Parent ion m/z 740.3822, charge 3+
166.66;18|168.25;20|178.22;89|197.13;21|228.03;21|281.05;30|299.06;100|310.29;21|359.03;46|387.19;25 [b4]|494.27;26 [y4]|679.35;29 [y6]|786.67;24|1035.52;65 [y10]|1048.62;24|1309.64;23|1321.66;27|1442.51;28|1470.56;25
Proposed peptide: TAVDIAQTVDAVGGELNAFTAR [tentative, 60%]

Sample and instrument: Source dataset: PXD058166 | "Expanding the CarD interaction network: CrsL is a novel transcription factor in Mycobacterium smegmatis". Species: Mycolicibacterium smegmatis. Anti-FLAG M2 resin immunoprecipitation from lysates, elution with 3x FLAG peptide, tryptic digestion; nanoLC on Acclaim PepMap100 50 cm column coupled to Orbitrap Fusion Lumos, label-free. The sample: material: cells; genotype: CarD-FLAG; treatment: anhydrotetracycline induction; dose: 1 ng/mL anhydrotetracycline; time: stationary phase (24 h); medium: Middlebrook 7H9 with 0.2% glycerol and 0.05% Tween 80; extract: anti-FLAG immunoprecipitation eluate. The protease here was trypsin. Acquisition details: instrument Orbitrap Fusion Lumos, fragmentation HCD.